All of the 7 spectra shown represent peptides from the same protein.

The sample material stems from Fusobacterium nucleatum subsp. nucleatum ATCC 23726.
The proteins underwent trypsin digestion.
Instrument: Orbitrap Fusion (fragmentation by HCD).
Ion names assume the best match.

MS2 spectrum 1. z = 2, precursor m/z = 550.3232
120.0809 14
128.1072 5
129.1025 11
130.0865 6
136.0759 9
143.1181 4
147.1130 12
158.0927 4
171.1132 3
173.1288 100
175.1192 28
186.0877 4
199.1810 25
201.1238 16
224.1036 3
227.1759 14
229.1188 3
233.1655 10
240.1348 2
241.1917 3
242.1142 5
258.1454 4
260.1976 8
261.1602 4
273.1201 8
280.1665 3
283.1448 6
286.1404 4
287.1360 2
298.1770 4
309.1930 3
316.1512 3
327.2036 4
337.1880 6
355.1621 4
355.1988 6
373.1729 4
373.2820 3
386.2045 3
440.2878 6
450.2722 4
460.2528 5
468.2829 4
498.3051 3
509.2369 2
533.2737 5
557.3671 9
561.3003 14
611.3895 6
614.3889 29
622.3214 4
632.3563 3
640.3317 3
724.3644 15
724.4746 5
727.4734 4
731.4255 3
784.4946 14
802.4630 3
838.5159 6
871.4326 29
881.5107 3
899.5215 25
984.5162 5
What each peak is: y1 +K 147.1130 | y2 +I 260.1976 | y3 +L 373.2820 | y5 +PS 557.3671 | y6 +G 614.3889 | y7 +I 727.4734 | y8 +G 784.4946 | y9 +D 899.5215 | b2 +SI 201.1238 | b3 +D 316.1512 | b4 +G 373.1729 | b7 +IGP 640.3317 | y1-H2O 129.1025 | y1-NH3 130.0865 | y9-H2O 881.5107 | b4-H2O 355.1621 | b7-H2O 622.3214 | a2 173.1288 | GI-CO internal 143.1181 | GI internal 171.1132 | GPS-H2O internal 224.1036 | ID internal 229.1188 | GPS internal 242.1142 | PSL-H2O internal 280.1665 | IDG internal 286.1404 | PSL internal 298.1770 | IGPS internal 355.1988
Leading candidate: SIDGIGPSLIK - 99%
Probable second peptide in the scan: ILFYTGVER (2+), giving y1 175.1192 | b2 227.1759 | y4 460.2528 | y5 561.3003 | y6 724.3644 | y7 871.4326 | y8 984.5162

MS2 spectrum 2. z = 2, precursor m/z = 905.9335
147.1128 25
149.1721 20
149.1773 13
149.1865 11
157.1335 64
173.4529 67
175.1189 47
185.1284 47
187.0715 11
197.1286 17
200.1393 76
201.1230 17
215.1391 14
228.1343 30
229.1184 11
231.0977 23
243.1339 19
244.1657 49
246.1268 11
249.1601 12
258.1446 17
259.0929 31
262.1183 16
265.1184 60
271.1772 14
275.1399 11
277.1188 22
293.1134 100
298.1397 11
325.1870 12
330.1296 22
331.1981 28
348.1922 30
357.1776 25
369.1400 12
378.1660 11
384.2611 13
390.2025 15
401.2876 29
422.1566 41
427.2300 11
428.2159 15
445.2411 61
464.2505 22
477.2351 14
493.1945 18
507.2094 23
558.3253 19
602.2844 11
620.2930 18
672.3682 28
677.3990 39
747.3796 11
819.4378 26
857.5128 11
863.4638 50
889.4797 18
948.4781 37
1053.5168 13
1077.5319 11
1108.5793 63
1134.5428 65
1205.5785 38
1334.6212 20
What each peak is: y1 +K 147.1128 | y2 +P 244.1657 | y3 +S 331.1981 | y4 +N 445.2411 | y5 +I 558.3253 | y6 +N 672.3682 | y7 +F 819.4378 | y8 +E 948.4781 | y9 +E 1077.5319 | y10 +G 1134.5428 | y11 +A 1205.5785 | y12 +E 1334.6212 | b2 +AI 185.1284 | b3 +Y 348.1922 | b4 +E 477.2351 | y4-H2O 427.2300 | y4-NH3 428.2159 | a2 157.1335 | EEA internal 330.1296 | YEE internal 422.1566 | YEEA internal 493.1945
Leading candidate: AIYEEAGEEFNINSPK - 99%

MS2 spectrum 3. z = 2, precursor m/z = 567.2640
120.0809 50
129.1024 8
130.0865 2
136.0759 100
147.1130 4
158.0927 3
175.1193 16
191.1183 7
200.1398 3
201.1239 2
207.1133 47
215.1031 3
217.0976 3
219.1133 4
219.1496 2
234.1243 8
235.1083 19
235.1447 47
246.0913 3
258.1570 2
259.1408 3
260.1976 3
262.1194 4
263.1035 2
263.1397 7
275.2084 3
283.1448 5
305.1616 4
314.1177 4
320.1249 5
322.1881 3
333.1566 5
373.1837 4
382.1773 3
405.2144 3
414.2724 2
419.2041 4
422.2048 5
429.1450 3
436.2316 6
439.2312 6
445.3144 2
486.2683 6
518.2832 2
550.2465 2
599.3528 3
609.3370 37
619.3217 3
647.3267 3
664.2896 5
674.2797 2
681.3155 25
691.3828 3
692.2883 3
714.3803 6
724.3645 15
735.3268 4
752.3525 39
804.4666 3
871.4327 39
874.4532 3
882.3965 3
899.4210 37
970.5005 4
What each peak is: y1 +R 175.1193 | y2 +F 322.1881 | y3 +N 436.2316 | y5 +NM 681.3155 | y6 +A 752.3525 | y7 +F 899.4210 | b2 +AY 235.1083 | b3 +F 382.1773 | y1-NH3 158.0927 | y2-NH3 305.1616 | y3-NH3 419.2041 | y4-NH3 550.2465 | y5-NH3 664.2896 | y6-NH3 735.3268 | y7-NH3 882.3965 | b2-H2O 217.0976 | a2 207.1133 | FA-CO internal 191.1183 | FA internal 219.1133 | NF-CO internal 234.1243 | NM internal 246.0913 | NF internal 262.1194 | FAN internal 333.1566 | imm. F 120.0809 | imm. Y 136.0759
Leading candidate: AYFANMNFR - 99%

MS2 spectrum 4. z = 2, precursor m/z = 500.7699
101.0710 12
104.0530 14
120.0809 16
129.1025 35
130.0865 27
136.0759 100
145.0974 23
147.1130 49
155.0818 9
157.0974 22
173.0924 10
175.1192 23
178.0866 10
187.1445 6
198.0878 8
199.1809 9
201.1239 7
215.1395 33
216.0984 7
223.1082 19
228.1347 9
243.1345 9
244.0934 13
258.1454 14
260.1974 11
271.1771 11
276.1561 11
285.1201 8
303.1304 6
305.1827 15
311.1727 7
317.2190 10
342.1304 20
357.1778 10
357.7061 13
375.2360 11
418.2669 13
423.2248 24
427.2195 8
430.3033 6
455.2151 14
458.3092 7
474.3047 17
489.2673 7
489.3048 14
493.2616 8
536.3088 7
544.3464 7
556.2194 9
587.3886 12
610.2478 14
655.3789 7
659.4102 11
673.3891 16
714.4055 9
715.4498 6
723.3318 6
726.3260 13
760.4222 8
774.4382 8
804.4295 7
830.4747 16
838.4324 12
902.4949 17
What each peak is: y1 +K 147.1130 | y2 +I 260.1974 | y6 714.4055 | y6^2+ 357.7061 | b2 +QS 216.0984 | y1-H2O 129.1025 | y1-NH3 130.0865 | b2-H2O 198.0878 | b6-H2O 610.2478 | b7-H2O 723.3318 | a1 101.0710
Leading candidate: QSAPEDLIK - 98%
Probable second peptide in the scan: VGADGIALGTK (2+), giving b2 157.0974 | b3 228.1347 | y3 305.1827 | y4 418.2669 | y5 489.3048 | y7 659.4102 | y8 774.4382 | y10 902.4949

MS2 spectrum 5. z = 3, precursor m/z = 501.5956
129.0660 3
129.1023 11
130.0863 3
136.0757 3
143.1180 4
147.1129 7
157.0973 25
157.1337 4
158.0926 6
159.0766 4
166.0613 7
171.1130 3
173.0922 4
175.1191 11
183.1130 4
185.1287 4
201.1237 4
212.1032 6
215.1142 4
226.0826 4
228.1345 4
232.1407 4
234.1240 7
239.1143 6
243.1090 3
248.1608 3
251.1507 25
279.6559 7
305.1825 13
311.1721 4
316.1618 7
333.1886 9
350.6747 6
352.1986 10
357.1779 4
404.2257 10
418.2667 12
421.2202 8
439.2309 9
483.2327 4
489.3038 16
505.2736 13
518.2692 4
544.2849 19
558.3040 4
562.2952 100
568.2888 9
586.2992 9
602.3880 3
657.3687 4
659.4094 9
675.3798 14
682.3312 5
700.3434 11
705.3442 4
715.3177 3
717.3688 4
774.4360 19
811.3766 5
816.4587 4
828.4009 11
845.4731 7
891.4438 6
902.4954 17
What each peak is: y1 +R 175.1191 | y2 +G 232.1407 | y3 +T 333.1886 | y4 +A 404.2257 | y5 +T 505.2736 | y6 +G 562.2952 | y7 +I 675.3798 | b2 +IH 251.1507 | b3 +T 352.1986 | b4 +S 439.2309 | b5 +F 586.2992 | b6 +N 700.3434 | b6^2+ 350.6747 | b7 +Q 828.4009 | y1-NH3 158.0926 | y2-NH3 215.1142 | y3-NH3 316.1618 | y6-H2O 544.2849 | y7-H2O 657.3687 | b4-H2O 421.2202 | b5-H2O 568.2888 | b6-H2O 682.3312 | b7-NH3 811.3766 | a5 558.3040 | IG-CO internal 143.1180 | GT internal 159.0766 | IG internal 171.1130 | TA internal 173.0922 | HT internal 239.1143 | NQ internal 243.1090
Leading candidate: IHTSFNQIGTATGR - 99%
Probable second peptide in the scan: VGADGIALGTK (2+), giving y1 147.1129 | b2 157.0973 | b3 228.1345 | y2 248.1608 | y3 305.1825 | y4 418.2667 | y5 489.3038 | y6 602.3880 | y7 659.4094 | y8 774.4360 | y9 845.4731 | y10 902.4954

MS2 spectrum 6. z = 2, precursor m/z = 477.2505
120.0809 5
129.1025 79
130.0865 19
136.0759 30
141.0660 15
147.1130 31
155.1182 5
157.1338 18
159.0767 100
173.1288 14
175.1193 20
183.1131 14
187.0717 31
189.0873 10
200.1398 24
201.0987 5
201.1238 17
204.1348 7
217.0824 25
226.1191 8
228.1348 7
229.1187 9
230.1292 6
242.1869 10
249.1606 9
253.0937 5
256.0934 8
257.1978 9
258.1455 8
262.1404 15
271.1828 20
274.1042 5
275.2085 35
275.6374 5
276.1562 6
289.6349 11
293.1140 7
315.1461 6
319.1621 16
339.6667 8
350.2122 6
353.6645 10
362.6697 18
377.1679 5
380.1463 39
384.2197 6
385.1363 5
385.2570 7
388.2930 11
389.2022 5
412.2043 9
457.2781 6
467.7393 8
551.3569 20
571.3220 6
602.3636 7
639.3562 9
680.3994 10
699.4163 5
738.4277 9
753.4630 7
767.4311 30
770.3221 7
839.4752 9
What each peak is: y1 +K 147.1130 | y2 +K 275.2085 | y3 +I 388.2930 | y4 +Y 551.3569 | y5 +E 680.3994 | y6 +S 767.4311 | y6^2+ 384.2197 | b2 +DA 187.0717 | b3 +S 274.1042 | y1-H2O 129.1025 | y1-NH3 130.0865 | y2-H2O 257.1978 | b3-H2O 256.0934 | b4-H2O 385.1363 | a2 159.0767 | SEY internal 380.1463 | imm. Y 136.0759
Leading candidate: DASEYIKK - 99%

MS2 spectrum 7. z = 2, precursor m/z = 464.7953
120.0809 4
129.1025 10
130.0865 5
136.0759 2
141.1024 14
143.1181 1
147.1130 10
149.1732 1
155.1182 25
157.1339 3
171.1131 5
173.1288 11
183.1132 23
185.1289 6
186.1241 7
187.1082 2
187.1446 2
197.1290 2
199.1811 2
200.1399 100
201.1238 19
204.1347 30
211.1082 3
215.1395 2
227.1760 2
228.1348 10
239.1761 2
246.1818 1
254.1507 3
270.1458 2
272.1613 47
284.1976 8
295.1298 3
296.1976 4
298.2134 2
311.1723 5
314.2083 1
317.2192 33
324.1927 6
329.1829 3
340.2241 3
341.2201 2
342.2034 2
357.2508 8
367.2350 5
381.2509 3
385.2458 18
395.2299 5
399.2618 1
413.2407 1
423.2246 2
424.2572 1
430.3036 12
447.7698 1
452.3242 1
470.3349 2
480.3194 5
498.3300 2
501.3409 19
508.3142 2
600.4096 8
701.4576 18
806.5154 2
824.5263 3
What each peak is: y1 +K 147.1130 | y2 +G 204.1347 | y3 +L 317.2192 | y4 +L 430.3036 | y5 +A 501.3409 | y6 +V 600.4096 | y7 +T 701.4576 | b2 +NI 228.1348 | b3 +T 329.1829 | y1-H2O 129.1025 | y1-NH3 130.0865 | y2-H2O 186.1241 | y2-NH3 187.1082 | y8-NH3^2+ 399.2618 | b2-NH3 211.1082 | b3-H2O 311.1723 | a2 200.1399 | VA-CO internal 143.1181 | AL-CO internal 157.1339 | VA internal 171.1131 | TV-CO internal 173.1288 | TV-H2O internal 183.1132 | AL internal 185.1289 | IT-CO internal 187.1446 | IT-H2O internal 197.1290 | LL-CO internal 199.1811 | TV internal 201.1238 | IT internal 215.1395 | LL internal 227.1760 | TVA-H2O internal 254.1507 | TVA internal 272.1613 | VAL internal 284.1976 | ITV-H2O internal 296.1976 | ALL internal 298.2134 | ITV internal 314.2083 | ITVA internal 385.2458
Leading candidate: NITVALLGK - 99%

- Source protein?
  DNA polymerase I (polA, D5RBN6).

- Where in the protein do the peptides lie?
  AYFANMNFR (16-24), QSAPEDLIK (77-85), NITVALLGK (143-151), SIDGIGPSLIK (225-235), AIYEEAGEEFNINSPK (552-567), IHTSFNQIGTATGR (637-650), DASEYIKK (766-773).

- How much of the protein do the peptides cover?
  Coverage = 76/911 residues = 8%.